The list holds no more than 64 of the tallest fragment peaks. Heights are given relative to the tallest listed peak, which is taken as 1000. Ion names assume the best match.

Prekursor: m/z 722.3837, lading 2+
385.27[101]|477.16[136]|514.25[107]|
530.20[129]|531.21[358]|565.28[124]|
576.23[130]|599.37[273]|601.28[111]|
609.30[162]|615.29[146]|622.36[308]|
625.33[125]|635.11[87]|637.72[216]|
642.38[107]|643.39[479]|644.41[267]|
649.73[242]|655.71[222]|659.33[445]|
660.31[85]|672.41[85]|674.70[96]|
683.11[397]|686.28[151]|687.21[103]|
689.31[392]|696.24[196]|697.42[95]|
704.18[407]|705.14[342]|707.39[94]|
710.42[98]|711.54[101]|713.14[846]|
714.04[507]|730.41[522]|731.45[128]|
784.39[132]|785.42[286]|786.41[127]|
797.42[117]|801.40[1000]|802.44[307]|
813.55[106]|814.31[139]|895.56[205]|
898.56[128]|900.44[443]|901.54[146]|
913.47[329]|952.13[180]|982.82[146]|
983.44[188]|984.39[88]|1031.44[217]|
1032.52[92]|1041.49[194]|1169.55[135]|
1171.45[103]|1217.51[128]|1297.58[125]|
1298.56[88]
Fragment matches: y(4) at 531.21, y(5) +Q at 659.33, y(6) +A at 730.41, y(7) +A at 801.40, y(8) +V at 900.44, y(9) +M at 1031.44, y(11) +GE at 1217.51, y(11)++ at 609.30, b(6) at 643.39, b(8) +AA at 785.42, b(9) +Q at 913.47, b(10) +Q at 1041.49, b(11) +Q at 1169.55, b(12) +Q at 1297.58, y(4)-NH3 at 514.25, y(7)-NH3 at 784.39, b(6)-H2O at 625.33, a(6) at 615.29, a(4) or y(3)-H2O at 385.27, parent-H2O++ at 713.14, b(6) iso1 at 644.41, y(5) iso1 at 660.31, y(6) iso1 at 731.45, b(8) iso1 at 786.41, y(7) iso1 at 802.44, y(8) iso1 at 901.54, y(9) iso1 at 1032.52, b(12) iso1 at 1298.56
Proposed peptide: ILGEMVAAQQQQK
P(correct): 0.99
Formula: C61H106N18O20S
Intensity explained: 53%
Cleavages seen: 10 of 12
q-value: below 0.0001
Residues the ladder does not order: G3-E4

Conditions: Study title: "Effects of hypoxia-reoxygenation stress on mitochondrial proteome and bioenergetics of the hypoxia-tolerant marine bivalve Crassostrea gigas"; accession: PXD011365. The sample comes from Magallana gigas. Conditions of this sample: material: gill mitochondria; extract: phosphoprotein-enriched mitochondrial proteins. Protease: trypsin. MS2 resolution: low (0.5 m/z tolerance).